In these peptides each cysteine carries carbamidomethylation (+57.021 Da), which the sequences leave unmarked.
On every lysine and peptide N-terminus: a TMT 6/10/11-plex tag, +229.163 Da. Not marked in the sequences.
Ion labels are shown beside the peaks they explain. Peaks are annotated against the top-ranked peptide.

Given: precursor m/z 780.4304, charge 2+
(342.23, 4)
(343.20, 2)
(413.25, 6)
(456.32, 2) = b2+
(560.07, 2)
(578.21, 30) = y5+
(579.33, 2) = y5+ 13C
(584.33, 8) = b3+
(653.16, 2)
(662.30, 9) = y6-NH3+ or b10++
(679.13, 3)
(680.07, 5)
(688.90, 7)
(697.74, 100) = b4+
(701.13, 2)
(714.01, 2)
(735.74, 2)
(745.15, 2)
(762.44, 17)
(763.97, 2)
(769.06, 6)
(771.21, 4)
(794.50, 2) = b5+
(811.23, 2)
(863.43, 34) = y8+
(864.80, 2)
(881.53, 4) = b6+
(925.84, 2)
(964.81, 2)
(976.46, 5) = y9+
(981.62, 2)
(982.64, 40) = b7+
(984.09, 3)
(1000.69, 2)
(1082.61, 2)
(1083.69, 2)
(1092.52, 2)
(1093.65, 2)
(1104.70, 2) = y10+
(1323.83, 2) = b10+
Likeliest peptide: LLQLPSTPDEAF
Probability correct: 0.99
PTMs: only the fixed ones; Formula: C69[13C]4H115N14[15N]O22; Matched intensity: 73%; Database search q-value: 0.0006; From protein: Ribosomal biogenesis regulatory protein (PAPYR_5147, A0ABQ8UJU4); Residues: 45-56; Protein's organism: Paratrimastix pyriformis; Observed mass: 1558.846 Da; Peptide ends: one end was not made by the enzyme; Residues whose order the peaks leave open: L1-L2, P8-E10, A11-F12

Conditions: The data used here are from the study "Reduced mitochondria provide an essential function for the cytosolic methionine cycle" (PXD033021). The origin of the sample is Paratrimastix pyriformis. Experimental condition: material: cells; tmt channels: differential centrifugation subcellular fractions (LOPIT). Digestion: trypsin. Instrument: Orbitrap Fusion, CID. Fragment masses are of low resolution, good to about 0.5 m/z.